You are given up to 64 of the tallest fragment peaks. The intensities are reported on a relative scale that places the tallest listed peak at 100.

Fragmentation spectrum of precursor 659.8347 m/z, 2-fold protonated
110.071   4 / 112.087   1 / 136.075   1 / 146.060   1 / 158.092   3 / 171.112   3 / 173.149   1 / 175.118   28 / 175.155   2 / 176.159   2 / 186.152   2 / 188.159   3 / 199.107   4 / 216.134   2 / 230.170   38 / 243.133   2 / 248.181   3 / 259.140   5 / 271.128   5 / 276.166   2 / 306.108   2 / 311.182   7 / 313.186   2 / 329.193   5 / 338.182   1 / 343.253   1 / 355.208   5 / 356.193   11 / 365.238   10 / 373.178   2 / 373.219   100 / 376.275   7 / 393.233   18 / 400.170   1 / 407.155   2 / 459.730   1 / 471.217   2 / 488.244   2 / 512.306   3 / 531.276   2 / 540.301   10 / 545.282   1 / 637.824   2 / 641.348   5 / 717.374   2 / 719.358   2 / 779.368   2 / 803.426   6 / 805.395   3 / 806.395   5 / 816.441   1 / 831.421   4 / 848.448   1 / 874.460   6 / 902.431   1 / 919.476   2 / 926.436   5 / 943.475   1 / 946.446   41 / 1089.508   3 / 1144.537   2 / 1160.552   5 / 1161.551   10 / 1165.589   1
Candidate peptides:
#1 [TMT6plex]-YFTW[Trp->Kynurenin]DPTR, probability 90%
Modifications: a TMT 6/10/11-plex tag on the N-terminus and oxidation to kynurenine on W4
Precursor error: -0.6 ppm
Matched intensity: 75%
Bond coverage: 7 of 7
Protein match: Neutral alpha-glucosidase AB (Ganab, Q8BHN3)
Precursor neutral mass: 1317.655 Da
Order not shown by the fragments: none
Assignments:
373.219  y3
946.446  b5
230.170  intact tag
175.118  y1
393.233  b1
356.193  y3-NH3
540.301  b2
365.238  a1
803.426  a4
355.208  y3-H2O
259.140  y2-NH3
926.436  y7
641.348  b3
831.421  b4
199.107  int PT
171.112  int PT-CO
158.092  y1-NH3
512.306  a2
471.217  y4-NH3
779.368  y6
488.244  y4
306.108  int W[Trp->Kynurenin]D
407.155  int TW[Trp->Kynurenin]D
276.166  y2
112.087  immonium R-NH3
136.075  immonium Y

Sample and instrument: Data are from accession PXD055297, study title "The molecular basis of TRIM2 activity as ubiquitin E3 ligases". Species listed for the study: Homo sapiens and Mus musculus. Peptides were generated by digestion with trypsin. Fragmentation mode: HCD.